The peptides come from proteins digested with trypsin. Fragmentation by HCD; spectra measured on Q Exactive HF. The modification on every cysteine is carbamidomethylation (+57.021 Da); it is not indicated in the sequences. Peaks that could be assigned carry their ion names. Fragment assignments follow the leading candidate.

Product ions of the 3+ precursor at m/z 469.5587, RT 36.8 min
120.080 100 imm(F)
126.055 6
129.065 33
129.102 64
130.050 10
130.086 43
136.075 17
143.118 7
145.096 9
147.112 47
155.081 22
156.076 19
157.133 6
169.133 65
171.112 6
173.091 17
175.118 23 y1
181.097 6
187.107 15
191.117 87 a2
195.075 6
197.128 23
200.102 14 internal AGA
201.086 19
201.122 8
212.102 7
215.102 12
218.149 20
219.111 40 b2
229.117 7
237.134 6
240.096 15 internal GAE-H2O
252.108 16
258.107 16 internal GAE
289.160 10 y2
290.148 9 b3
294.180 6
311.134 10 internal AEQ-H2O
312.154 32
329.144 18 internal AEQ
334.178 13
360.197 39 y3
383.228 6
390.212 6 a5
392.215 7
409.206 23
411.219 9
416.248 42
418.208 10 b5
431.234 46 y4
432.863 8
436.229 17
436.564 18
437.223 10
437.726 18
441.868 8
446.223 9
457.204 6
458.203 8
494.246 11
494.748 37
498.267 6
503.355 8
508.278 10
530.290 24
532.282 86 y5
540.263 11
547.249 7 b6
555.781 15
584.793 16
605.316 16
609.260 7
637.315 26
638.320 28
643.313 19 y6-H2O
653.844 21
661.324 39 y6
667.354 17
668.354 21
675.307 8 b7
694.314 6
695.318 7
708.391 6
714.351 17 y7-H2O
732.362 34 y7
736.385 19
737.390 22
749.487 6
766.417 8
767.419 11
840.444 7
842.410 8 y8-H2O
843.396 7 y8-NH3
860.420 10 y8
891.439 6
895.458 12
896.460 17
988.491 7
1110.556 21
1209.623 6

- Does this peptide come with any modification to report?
  Modifications to report: none.

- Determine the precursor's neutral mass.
  The m/z less the proton mass (1.00728), all multiplied by 3, is 1405.654 Da.

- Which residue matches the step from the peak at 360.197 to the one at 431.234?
  Between the peaks lies a gap of 71.037, matching alanine (A), for which the residue mass is 71.037.

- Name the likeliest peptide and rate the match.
  AFAGAEQAETAANR, 0.99

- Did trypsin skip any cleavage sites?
  No missed sites.

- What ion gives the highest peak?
  The ion imm(F) gives the peak at m/z 120.080; it corresponds to the immonium ion of phenylalanine.

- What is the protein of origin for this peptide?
  Alpha-actinin-2 (Actn2, Q9JI91), residues 255 to 268; the same sequence is also encoded elsewhere (other genes: 1).